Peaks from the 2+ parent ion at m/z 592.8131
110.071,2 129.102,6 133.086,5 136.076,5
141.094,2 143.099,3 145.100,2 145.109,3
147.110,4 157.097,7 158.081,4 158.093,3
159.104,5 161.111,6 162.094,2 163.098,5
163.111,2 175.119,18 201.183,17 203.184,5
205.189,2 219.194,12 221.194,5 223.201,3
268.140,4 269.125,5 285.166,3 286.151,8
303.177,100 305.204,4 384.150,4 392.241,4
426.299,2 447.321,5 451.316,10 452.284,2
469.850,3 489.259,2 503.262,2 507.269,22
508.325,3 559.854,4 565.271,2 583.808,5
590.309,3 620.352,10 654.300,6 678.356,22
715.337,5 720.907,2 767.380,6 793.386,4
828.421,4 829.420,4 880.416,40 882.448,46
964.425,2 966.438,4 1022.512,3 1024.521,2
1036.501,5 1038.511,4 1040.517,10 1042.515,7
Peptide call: (itraq8)-SDLFDQR (99%)
Mods: an iTRAQ 8-plex tag on the N-terminus | Chemical formula: C44[13C]7H81N14[15N]O17 | Error: -2.0 ppm | Matched intensity: 48% | Precursor neutral mass: 1183.612 Da | Residues whose order the peaks leave open: F4-D5
Marked peaks:
ion	m/z
y1-NH3	158.093
y1	175.119
y2-H2O	285.166
y2-NH3	286.151
y2	303.177
b1	392.241
b2-H2O	489.259
b2	507.269
y4	565.271
p-H2O^2	583.808
b3	620.352
y5	678.356
y6	793.386
b5	882.448

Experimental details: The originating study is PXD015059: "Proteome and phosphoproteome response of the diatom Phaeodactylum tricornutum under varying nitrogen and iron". The material is from Phaeodactylum tricornutum. The sample: material: cells; fraction: fraction 4. What were the spectra measured on? LTQ Orbitrap Velos.